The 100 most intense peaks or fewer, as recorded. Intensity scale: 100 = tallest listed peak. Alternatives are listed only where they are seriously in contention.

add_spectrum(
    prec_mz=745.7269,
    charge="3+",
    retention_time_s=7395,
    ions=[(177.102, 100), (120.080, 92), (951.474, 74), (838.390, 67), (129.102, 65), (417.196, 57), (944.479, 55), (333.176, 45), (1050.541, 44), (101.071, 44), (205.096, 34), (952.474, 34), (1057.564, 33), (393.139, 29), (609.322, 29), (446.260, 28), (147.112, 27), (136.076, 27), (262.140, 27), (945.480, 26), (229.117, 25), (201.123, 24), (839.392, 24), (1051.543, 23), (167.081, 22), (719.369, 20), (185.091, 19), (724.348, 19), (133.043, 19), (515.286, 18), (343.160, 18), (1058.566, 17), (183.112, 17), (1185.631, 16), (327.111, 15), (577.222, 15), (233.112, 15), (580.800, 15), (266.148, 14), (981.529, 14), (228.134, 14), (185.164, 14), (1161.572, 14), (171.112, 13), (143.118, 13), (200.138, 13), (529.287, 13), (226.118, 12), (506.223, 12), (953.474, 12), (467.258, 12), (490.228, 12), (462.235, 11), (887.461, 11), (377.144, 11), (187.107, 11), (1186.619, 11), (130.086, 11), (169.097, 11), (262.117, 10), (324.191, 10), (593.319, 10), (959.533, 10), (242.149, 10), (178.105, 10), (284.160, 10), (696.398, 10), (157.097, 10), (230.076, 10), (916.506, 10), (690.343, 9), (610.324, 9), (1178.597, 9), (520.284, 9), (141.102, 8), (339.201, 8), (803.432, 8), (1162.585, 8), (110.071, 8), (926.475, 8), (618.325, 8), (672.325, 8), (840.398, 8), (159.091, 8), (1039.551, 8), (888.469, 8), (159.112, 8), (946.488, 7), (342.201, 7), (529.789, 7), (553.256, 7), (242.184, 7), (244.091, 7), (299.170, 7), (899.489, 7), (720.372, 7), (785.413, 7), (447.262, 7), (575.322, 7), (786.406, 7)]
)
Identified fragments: a2 at 177.102 | immonium F at 120.080 | y8 at 951.474 | y7 at 838.390 | y1-H2O at 129.102 | b10 at 944.479 | y3 at 333.176 | y9 at 1050.541 | immonium Q at 101.071 | b2 at 205.096 | y8 13C at 952.474 | b11 at 1057.564 | int NDY at 393.139 | y5 at 609.322 | y4 at 446.260 | y1 at 147.112 | immonium Y at 136.076 | y2 at 262.140 | b10 13C at 945.480 | int DL at 229.117 | int DL-CO at 201.123 | y7 13C at 839.392 | y9 13C at 1051.543 | b7 at 719.369 | y6 at 724.348 | int LND at 343.160 | b11 13C at 1058.566 | b12 at 1185.631 | y10-H2O++ at 580.800 | int QV at 228.134 | y10-NH3 at 1161.572 | int GL at 171.112 | int GL-CO at 143.118 | int QV-CO at 200.138 | b11++ at 529.287 | int PAG at 226.118 | int LNDY at 506.223 | y8 13C2 at 953.474 | int PAGLQ at 467.258 | b5 at 490.228 | a5 at 462.235 | b9 at 887.461 | b4 at 377.144 | y1-NH3 at 130.086 | int PA at 169.097 | b3 at 262.117 | b12++ at 593.319 | int LQ at 242.149 | a2 13C at 178.105 | int ND at 230.076 | y5 13C at 610.324 | y10 at 1178.597 | b11-H2O++ at 520.284 | int PA-CO at 141.102 | int PAGL at 339.201 | y10-NH3 13C at 1162.585 | b10-H2O at 926.475 | b6 at 618.325 | y7 13C2 at 840.398 | b11-H2O at 1039.551 | b9 13C at 888.469 | b10 13C2 at 946.488 | b11++ 13C at 529.789 | int LK at 242.184 | int GLQ at 299.170 | b7 13C at 720.372 | y4 13C at 447.262
Sequences that fit: {"GFGDLKTPAGLQVLNDYLADK": "99%"}
Mods: none
Molecular formula: C101H159N25O32
Calculated mass: 2234.1583 Da
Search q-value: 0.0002
Measured neutral mass: 2234.159 Da

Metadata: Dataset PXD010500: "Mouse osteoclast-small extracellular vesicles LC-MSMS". Sample source (organism): Mus musculus. Conditions of this sample: strain: RAW264.7; material: small extracellular vesicles from maturing osteoclasts; treatment: RANKL 100 ng/mL and M-CSF 10 ng/mL; medium: alpha-MEM with 10% FBS; extract: 100,000 g pellet, tryptic digest. enzyme=trypsin. Instrument = Q Exactive.